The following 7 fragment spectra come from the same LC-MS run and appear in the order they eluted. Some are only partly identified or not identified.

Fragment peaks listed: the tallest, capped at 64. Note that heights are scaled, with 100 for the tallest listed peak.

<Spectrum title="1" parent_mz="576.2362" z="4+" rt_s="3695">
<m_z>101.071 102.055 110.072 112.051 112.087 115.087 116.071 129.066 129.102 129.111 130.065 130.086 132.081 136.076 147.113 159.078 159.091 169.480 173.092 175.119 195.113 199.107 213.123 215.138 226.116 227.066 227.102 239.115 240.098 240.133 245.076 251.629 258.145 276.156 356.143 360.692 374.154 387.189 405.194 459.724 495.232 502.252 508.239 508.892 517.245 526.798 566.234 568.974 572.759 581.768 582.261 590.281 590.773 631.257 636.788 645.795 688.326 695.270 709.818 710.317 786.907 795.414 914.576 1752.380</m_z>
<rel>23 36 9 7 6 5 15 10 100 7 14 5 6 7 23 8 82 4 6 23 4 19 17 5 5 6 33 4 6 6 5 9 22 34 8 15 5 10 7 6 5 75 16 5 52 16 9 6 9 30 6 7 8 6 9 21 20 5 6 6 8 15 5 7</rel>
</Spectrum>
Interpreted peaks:
- 101.071: imm. Q
- 102.055: imm. E
- 110.072: imm. H
- 112.087: imm. R-NH3
- 129.102: y1-H2O+
- 130.086: y1-NH3+
- 147.113: y1+
- 159.091: imm. W
- 251.629: y4++
- 258.145: y2-H2O+
- 276.156: y2+
- 356.143: int PEE
- 360.692: b7-H3PO4++
- 387.189: y3-H2O+
- 405.194: y3+
- 502.252: y4+
- 566.234: b10-H3PO4++
- 688.326: y5+
Possible identities: {"KRGHTAS(ph)ES(ph)DEQQWPEEK": "low, 60%", "KRGHT(ph)ASES(ph)DEQQWPEEK": "very low, 20%", "KRGHT(ph)AS(ph)ESDEQQWPEEK": "very low, 10%"}
Too few site-determining ions to place the modification firmly.

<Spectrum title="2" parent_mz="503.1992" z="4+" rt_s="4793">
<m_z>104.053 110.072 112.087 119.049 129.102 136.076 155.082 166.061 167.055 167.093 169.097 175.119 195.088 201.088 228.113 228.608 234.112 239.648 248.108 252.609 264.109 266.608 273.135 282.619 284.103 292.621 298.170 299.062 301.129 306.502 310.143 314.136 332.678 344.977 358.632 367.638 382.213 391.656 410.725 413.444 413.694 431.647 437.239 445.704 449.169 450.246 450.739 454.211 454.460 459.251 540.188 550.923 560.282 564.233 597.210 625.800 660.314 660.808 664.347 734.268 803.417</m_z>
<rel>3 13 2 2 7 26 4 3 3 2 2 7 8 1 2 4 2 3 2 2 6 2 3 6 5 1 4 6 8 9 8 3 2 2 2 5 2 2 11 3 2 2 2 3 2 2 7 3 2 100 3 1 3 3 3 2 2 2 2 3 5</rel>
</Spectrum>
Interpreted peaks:
- 104.053: imm. M
- 110.072: imm. H
- 112.087: imm. R-NH3
- 136.076: imm. Y
- 155.082: int PG
- 167.093: int HG-CO
- 175.119: y1+
- 195.088: int HG
- 248.108: b4++
- 273.135: a2+
- 282.619: b5-H3PO4++
- 298.170: y4++
- 301.129: b2+
- 332.678: y5-H3PO4++
- 382.213: y6-H3PO4++
- 391.656: b7-H3PO4++
- 410.725: y7-H3PO4++
- 431.647: b7-H2O++
- 449.169: b8-H3PO4++
- 459.251: y8-H3PO4++
- 560.282: y10-H3PO4++
- 564.233: b5-H3PO4+
- 625.800: y11-H3PO4++
- 664.347: y5-H3PO4+
Possible identities: {"YHGHS(ph)MSDPGVS(ph)YRTR": "high, 90%", "YHGHS(ph)MSDPGVSYRT(ph)R": "very low, 10%"}
Too few site-determining ions to place the modification firmly.

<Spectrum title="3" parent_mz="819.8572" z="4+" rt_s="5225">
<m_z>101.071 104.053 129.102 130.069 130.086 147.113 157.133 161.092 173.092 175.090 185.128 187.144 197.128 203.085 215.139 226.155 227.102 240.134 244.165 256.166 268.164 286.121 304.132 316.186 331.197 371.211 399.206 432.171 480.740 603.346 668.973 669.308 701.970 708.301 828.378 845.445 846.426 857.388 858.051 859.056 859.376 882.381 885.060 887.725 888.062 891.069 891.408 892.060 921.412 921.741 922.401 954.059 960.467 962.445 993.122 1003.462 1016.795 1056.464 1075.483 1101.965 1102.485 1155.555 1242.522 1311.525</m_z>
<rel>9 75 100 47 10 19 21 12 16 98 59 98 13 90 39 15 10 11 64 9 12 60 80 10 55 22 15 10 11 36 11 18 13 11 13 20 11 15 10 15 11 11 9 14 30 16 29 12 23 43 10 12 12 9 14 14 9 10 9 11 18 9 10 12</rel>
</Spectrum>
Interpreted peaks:
- 101.071: imm. Q
- 104.053: imm. M
- 129.102: y1-H2O+
- 130.086: y1-NH3+
- 147.113: y1+
- 173.092: int AT
- 175.090: a2+
- 187.144: int TL-CO
- 197.128: int TL-H2O
- 203.085: b2+
- 215.139: int TL
- 226.155: y2-H2O+
- 244.165: y2+
- 286.121: b3-H2O+
- 304.132: b3+
- 316.186: int TLT
- 331.197: y3+
- 399.206: b4-H2O+
- 480.740: y9++
- 603.346: y6+
- 845.445: y8+
- 954.059: y26+++
- 960.467: y9+
Possible identities: {"MATLTSGGEKPNKDLES(ph)C(cam)SDDDNQGSKSPK": "low, 40%", "MATLTSGGEKPNKDLESC(cam)S(ph)DDDNQGSKSPK": "very low, 25%", "MATLTS(ph)GGEKPNKDLESC(cam)SDDDNQGSKSPK": "very low, 20%", "MATLT(ph)SGGEKPNKDLESC(cam)SDDDNQGSKSPK": "very low, 5%"}
Too few site-determining ions to place the modification firmly.

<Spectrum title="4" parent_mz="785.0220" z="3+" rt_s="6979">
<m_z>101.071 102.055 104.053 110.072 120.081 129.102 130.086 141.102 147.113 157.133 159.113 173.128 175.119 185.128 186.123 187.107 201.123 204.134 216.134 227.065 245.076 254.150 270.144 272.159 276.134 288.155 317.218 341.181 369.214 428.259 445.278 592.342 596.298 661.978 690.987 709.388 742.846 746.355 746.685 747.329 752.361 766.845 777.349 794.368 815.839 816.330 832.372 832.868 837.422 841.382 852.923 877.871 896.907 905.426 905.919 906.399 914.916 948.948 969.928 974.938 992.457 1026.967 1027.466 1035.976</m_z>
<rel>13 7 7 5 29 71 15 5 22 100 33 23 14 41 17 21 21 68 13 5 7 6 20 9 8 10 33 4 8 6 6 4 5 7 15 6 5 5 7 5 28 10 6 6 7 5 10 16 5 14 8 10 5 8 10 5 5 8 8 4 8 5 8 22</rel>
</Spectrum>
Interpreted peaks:
- 101.071: imm. Q
- 104.053: imm. M
- 120.081: imm. F
- 129.102: y1-H2O+
- 130.086: y1-NH3+
- 147.113: y1+
- 157.133: a2+
- 159.113: y3++
- 173.128: int LS-CO
- 185.128: b2+
- 186.123: y2-H2O+
- 187.107: y2-NH3+
- 201.123: int LS
- 204.134: y2+
- 216.134: int SK
- 254.150: b3-H2O+
- 270.144: int LSS-H2O
- 272.159: b3+
- 276.134: int FQ
- 288.155: int LSS
- 317.218: y3+
- 341.181: b4-H2O+
- 445.278: y4+
- 592.342: y5+
- 742.846: y13++
- 752.361: parent-H3PO4+++
- 766.845: b15-H3PO4++
- 777.349: y14-H3PO4++
- 815.839: b15++
- 832.372: b16-H3PO4++
- 832.868: b16-H3PO4++ isotope
- 837.422: y7+
- 841.382: y15-H3PO4++
- 905.426: y16-H3PO4++
- 948.948: y17-H3PO4++
- 969.928: b18-H3PO4++
- 992.457: y18-H3PO4++
- 1035.976: y19-H3PO4++
Possible identities: {"ALSSSKQS(ph)SSSRDDNMFQIGK": "moderate, 70%", "ALSSSKQSS(ph)SSRDDNMFQIGK": "very low, 10%", "ALSSSKQSSSS(ph)RDDNMFQIGK": "very low, 10%", "ALSSSKQSSS(ph)SRDDNMFQIGK": "very low, 5%"}
Too few site-determining ions to place the modification firmly.

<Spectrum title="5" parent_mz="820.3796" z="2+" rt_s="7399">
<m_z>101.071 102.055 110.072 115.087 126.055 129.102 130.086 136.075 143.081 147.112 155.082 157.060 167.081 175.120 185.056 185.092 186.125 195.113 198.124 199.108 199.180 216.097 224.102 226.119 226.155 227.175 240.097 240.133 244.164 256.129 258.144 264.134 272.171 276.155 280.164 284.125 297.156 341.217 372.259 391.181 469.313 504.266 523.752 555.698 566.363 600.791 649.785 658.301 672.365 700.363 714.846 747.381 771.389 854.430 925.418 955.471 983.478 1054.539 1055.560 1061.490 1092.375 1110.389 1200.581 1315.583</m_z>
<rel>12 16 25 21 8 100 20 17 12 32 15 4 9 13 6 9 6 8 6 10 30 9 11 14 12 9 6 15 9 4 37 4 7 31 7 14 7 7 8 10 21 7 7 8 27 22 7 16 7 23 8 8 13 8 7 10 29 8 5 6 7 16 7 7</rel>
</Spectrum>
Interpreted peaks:
- 102.055: imm. E
- 129.102: y1-H2O+
- 130.086: y1-NH3+
- 147.112: y1+
- 199.180: a2+
- 227.175: b2+
- 258.144: y2-H2O+
- 276.155: y2+
- 391.181: y3+
- 504.266: y4+
- 523.752: y9-H3PO4++
- 600.791: y11-H3PO4++
- 658.301: y12-H3PO4++
- 714.846: y13-H3PO4++
- 747.381: y6+
- 771.389: parent-H3PO4++
- 1200.581: y11-H3PO4+
Possible identities: {"LLDGPS(ph)TEKDLDEK": "moderate, 65%", "LLDGPST(ph)EKDLDEK": "very low, 35%"}
Too few site-determining ions to place the modification firmly.

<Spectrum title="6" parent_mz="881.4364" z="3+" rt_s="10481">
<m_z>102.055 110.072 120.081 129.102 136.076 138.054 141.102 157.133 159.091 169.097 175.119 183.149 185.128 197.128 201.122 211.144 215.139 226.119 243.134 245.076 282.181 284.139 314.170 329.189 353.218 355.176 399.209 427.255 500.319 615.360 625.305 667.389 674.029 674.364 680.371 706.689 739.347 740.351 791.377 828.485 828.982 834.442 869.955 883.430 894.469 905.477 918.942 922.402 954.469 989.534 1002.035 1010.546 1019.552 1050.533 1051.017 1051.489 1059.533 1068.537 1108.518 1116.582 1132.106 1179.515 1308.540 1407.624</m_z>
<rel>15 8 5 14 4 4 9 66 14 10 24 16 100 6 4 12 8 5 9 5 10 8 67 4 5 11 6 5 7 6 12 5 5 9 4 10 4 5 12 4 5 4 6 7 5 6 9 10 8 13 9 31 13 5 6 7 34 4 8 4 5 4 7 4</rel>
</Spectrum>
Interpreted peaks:
- 102.055: imm. E
- 110.072: imm. H
- 157.133: a2+
- 175.119: y1+
- 183.149: int LP-CO
- 185.128: b2+
- 201.122: int SI
- 211.144: int LP
- 215.139: int LE-CO
- 243.134: int LE
- 282.181: int PLA
- 314.170: b3+
- 353.218: int PLAA
- 399.209: y3+
- 427.255: b4+
- 625.305: y5+
- 791.377: y7-H3PO4+
- 828.485: b16-H3PO4++
- 828.982: b16-H3PO4++ isotope
- 883.430: y15-H3PO4++
- 918.942: y16-H3PO4++
- 954.469: y17-H3PO4++
- 1051.489: y18-NH3++
- 1059.533: y19-H3PO4++
- 1108.518: y19++
Possible identities: {"ALELPLAASSIPRPRT(ph)PS(ph)PESHR": "low, 60%", "ALELPLAAS(ph)SIPRPRTPS(ph)PESHR": "very low, 15%", "ALELPLAASS(ph)IPRPRTPS(ph)PESHR": "very low, 10%"}
Too few site-determining ions to place the modification firmly.

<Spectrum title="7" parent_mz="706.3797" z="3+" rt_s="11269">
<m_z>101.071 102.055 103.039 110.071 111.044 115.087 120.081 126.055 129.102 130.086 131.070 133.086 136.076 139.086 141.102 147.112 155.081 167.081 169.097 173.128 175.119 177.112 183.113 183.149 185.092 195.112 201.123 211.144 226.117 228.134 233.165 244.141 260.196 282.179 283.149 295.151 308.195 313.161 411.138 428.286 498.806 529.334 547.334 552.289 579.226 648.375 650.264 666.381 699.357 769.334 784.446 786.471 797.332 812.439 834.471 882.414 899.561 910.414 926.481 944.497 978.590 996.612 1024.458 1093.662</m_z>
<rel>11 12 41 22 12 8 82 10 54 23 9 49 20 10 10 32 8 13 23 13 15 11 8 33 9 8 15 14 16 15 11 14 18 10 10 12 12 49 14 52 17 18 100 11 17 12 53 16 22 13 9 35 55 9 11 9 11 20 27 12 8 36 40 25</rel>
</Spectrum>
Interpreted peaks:
- 120.081: imm. F
- 129.102: y1-H2O+
- 130.086: y1-NH3+
- 141.102: int PA-CO
- 147.112: y1+
- 169.097: int PA
- 173.128: int TV-CO
- 183.113: int TV-H2O
- 183.149: int PI-CO
- 195.112: int PP
- 201.123: int TV
- 211.144: int PI
- 228.134: int IN
- 244.141: b2+
- 260.196: y2+
- 282.179: int PAL
- 308.195: int PPI
- 313.161: b3-H3PO4+
- 411.138: b3+
- 428.286: y4+
- 498.806: y10++
- 529.334: y5+
- 547.334: y11++
- 552.289: b6-H3PO4+
- 579.226: b5+
- 650.264: b6+
- 699.357: b7-H3PO4+
- 769.334: a7+
- 786.471: y8+
- 797.332: b7+
- 812.439: b8-H3PO4+
- 899.561: y9+
- 910.414: b8+
- 926.481: b9-H3PO4+
- 978.590: y10-H2O+
- 996.612: y10+
- 1024.458: b9+
- 1093.662: y11+
Possible identities: {"RSS(ph)PAAFINPPIGTVTPALK": "high, 95%", "RS(ph)SPAAFINPPIGTVTPALK": "very low, 5%"}
Too few site-determining ions to place the modification firmly.

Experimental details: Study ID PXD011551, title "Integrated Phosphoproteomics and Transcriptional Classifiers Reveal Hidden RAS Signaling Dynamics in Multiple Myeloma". Source species: Homo sapiens. The sample: health: multiple myeloma; strain: AMO-1; extract: phosphopeptide enrichment (Fe3+-IMAC). Enzyme: trypsin. Note that the data were acquired on Q Exactive Plus with HCD fragmentation.